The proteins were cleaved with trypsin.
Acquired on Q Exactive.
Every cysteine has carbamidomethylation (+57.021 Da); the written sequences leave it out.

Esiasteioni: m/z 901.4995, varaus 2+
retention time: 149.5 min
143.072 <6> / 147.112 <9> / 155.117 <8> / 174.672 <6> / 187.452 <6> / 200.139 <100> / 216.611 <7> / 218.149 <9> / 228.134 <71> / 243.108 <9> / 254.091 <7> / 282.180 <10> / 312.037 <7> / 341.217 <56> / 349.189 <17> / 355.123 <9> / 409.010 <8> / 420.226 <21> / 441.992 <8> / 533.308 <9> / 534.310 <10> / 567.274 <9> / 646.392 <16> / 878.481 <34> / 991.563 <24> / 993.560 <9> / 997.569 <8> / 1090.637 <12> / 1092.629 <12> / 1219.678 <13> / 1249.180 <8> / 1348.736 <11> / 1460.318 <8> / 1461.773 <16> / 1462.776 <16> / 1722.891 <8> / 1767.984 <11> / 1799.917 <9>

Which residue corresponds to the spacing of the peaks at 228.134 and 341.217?
Between the peaks lies a gap of 113.083, matching leucine or isoleucine (L/I), for which the residue mass is 113.084.

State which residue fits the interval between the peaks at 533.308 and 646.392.
A difference of 113.084 is observed; it matches leucine or isoleucine (L/I), residue mass 113.084.

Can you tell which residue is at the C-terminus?
Lysine (K)

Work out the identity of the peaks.
- y1, 147.112
- a2, 200.139
- y2, 218.149
- b2, 228.134
- NQ internal, 243.108
- b3, 341.217
- y3, 349.189
- y4, 420.226
- y5, 533.308
- y6, 646.392
- y8, 878.481
- y9, 991.563
- y10, 1090.637
- y11, 1219.678
- y13, 1461.773
- y13 isotope, 1462.776

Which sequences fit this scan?
NLINQEVLTMLLAMAK - 99%

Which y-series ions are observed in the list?
y1, y2, y3, y4, y5, y6, y8, y9, y10, y11 and y13.

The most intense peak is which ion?
m/z 200.139 represents a2, namely the first 2 residues (NL), charge 1+, minus CO.

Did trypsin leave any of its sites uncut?
There are none.